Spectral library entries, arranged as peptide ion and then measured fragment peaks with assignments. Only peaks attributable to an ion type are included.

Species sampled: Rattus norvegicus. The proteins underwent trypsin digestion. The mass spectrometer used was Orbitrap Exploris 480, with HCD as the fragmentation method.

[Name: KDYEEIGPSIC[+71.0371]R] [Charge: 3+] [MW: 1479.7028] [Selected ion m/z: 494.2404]
127.086 (115) internal GP-CO
136.075 (140) Imm-Y
155.081 (55) internal GP
175.119 (80) y1
244.129 (67) b2
323.671 (316) y5^2
332.138 (77) y2-NH3
349.166 (185) y2
407.194 (82) b3
462.250 (260) y3
518.227 (121) b4-H2O
536.236 (156) b4
549.281 (1000) y4
637.284 (82) a5
646.334 (755) y5
647.270 (96) b5-H2O
665.278 (793) b5
703.356 (712) y6
835.388 (110) b7
ID confidence: very likely

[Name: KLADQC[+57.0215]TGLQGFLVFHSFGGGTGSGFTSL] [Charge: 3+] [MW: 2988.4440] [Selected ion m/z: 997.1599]
110.071 (147) Imm-H
120.081 (1000) Imm-F
132.102 (136) y1
161.092 (149) internal TS-CO
171.077 (127) internal TS-H2O
189.087 (338) internal TS
201.124 (91) y2-H2O
219.134 (609) y2
249.124 (98) internal FT
288.134 (94) internal GFT-H2O
306.146 (89) internal GFT
320.181 (229) y3
428.252 (219) b4
586.792 (131) b11^2
660.327 (105) b12^2
716.340 (80) b6
817.390 (90) b7
874.407 (184) b8
908.460 (79) b16^2
943.484 (81) b17-NH3^2
987.484 (240) b9
1016.494 (85) b18-H2O^2
1054.028 (115) b19^2
1111.041 (107) b21^2
1111.539 (204) b21^2 isotope
1115.536 (159) b10
1161.567 (85) b22^2
1162.076 (154) b22^2 isotope
1172.563 (173) b11
1190.087 (81) b23^2
1224.601 (86) b24-H2O^2
1233.604 (81) b24^2
1234.111 (142) b24^2 isotope
1253.114 (112) b25-H2O^2
1253.598 (225) b25-NH3^2
1262.103 (236) b25^2
1262.610 (422) b25^2 isotope
1319.649 (163) b12
1335.659 (126) b26^2
1432.743 (123) b13
1531.764 (129) b14
1532.767 (132) b14 isotope
1678.869 (95) b15
ID confidence: near certain